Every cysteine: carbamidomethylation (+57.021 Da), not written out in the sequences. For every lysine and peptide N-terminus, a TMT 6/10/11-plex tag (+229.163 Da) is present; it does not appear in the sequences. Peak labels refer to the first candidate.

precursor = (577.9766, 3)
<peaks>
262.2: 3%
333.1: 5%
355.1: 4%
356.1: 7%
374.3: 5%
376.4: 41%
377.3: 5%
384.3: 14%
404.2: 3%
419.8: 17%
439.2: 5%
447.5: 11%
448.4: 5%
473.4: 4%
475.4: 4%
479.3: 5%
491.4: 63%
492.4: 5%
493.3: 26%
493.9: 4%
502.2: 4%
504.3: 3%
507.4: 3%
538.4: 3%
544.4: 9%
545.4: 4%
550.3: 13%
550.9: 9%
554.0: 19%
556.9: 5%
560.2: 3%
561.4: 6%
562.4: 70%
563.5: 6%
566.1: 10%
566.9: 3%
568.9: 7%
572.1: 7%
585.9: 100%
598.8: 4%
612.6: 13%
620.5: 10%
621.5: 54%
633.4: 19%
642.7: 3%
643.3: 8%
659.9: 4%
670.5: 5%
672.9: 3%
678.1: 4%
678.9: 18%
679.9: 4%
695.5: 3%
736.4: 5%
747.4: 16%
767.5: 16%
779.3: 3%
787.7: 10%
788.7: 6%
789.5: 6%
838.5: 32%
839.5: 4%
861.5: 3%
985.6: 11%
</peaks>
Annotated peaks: y1 +K (376.4), y2 +D (491.4), y3 +A (562.4), y4 +A (633.4), y5 +N (747.4), y5²⁺ (374.3), y8²⁺ +M[Oxidation]AF (556.9), b2 +YN (507.4), b3 +I (620.5), b4 +M[Oxidation] (767.5), b4²⁺ (384.3), b5 +A (838.5), b5²⁺ (419.8), b6 +F (985.6), b6²⁺ (493.3), b7²⁺ +N (550.3), b8²⁺ +A (585.9), b9²⁺ +A (621.5), b10²⁺ +D (678.9), y2-H2O (473.4), y3-H2O (544.4), a2 (479.3), y1+i (377.3), y2+i (492.4), y3+i (563.5), b5+i (839.5)
Best hit: YNIM[Oxidation]AFNAADK, high
Modifications: oxidation on M4
Formula: C72[13C]8H124N16[15N]2O22S
Precursor error: +0.7 ppm
Share of listed intensity explained: 73%
From protein: General transcription factor IIF subunit 1 (GTF2F1, P35269)
Location: 26-36
Species: Homo sapiens
Observed mass: 1730.908 Da

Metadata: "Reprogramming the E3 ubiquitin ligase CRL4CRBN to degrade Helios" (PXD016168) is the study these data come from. The sample material stems from Homo sapiens. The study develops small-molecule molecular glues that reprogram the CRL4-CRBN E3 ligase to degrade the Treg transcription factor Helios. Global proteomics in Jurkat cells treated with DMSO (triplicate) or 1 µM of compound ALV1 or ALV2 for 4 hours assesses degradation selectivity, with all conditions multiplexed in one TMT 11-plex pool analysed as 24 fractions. Sample conditions: run type: fraction series; strain: Jurkat; material: cells; health: T-cell acute lymphoblastic leukemia cell line; time: 4 hours; tmt channels: vehicle (DMSO) x3, ALV1 1 µM, ALV2 1 µM; fraction: 8. Digestion of the proteins employed trypsin. Instrument = Orbitrap Fusion Lumos; fragmentation = CID. Fragment tolerance: 0.5 m/z.